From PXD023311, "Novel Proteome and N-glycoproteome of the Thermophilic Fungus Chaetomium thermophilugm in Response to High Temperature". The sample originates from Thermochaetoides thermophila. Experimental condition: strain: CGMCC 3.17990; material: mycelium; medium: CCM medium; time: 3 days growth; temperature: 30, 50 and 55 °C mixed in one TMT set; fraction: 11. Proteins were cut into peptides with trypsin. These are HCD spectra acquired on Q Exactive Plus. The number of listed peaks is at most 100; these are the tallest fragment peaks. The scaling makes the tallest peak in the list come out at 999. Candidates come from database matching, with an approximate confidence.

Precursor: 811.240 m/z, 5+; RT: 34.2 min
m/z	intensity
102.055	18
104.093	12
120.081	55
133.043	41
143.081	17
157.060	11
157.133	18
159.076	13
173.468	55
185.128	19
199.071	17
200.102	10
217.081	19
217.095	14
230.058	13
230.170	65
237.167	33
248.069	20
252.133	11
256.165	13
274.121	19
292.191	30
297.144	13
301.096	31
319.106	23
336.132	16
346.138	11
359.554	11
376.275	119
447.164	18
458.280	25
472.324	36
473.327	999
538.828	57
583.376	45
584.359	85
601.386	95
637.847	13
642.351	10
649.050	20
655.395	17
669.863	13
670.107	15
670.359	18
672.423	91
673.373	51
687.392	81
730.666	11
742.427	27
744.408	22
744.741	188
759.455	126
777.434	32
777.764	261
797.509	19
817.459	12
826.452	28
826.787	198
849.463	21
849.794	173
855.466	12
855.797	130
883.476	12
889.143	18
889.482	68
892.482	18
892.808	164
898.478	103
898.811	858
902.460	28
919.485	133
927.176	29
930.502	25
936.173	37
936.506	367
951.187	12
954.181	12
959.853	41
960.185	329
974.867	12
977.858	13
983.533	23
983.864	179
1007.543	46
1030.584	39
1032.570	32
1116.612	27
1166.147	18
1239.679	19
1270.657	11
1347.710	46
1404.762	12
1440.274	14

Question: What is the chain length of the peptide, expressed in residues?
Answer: It contains 29 residues.

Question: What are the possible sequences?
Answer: [TMT6plex]-LDNFK[TMT6plex]PGDK[TMT6plex]LEDGDVFSELAAALC[Carbamidomethyl]SAQPK[TMT6plex]
Match confidence: 99%
Not ruled out: nothing close

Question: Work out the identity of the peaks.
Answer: 102.055 -> Imm-E; 120.081 -> Imm-F; 133.043 -> Imm-C(cam); 143.081 -> int. AA; 157.133 -> int. LA-CO; 159.076 -> int. SA; 185.128 -> int. LA; 199.071 -> int. SE-H2O; 200.102 -> int. AQ; 217.081 -> int. SE; 230.058 -> int. C[Carbamidomethyl]S-H2O; 230.170 -> tag ion; 237.167 -> y2(2+); 248.069 -> int. C[Carbamidomethyl]S; 256.165 -> int. LAA; 274.121 -> int. LC[Carbamidomethyl]; 301.096 -> int. C[Carbamidomethyl]SA-H2O; 319.106 -> int. C[Carbamidomethyl]SA; 376.275 -> y1; 447.164 -> int. C[Carbamidomethyl]SAQ; 458.280 -> b2; 473.327 -> y2; 538.828 -> b5(2+); 583.376 -> y3-H2O; 584.359 -> y3-NH3; 601.386 -> y3; 649.050 -> b11(3+); 655.395 -> y4-NH3; 672.423 -> y4; 673.373 -> b8(2+); 687.392 -> b12(3+); 742.427 -> y5-NH3; 744.408 -> y12(2+); 744.741 -> b14(3+); 759.455 -> y5; 777.764 -> b15(3+); 826.787 -> b16(3+); 855.797 -> b17(3+); 898.811 -> b18(3+); 902.460 -> y6-NH3; 919.485 -> y6; 936.506 -> b19(3+); 960.185 -> b20(3+); 983.864 -> b21(3+); 1007.543 -> b22(3+); 1030.584 -> b12(2+); 1032.570 -> y7; 1116.612 -> b14(2+); 1166.147 -> b15(2+); 1239.679 -> b16(2+); 1347.710 -> b18(2+)

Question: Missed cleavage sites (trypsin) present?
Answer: Missed cleavages: 1; C-terminal to K9.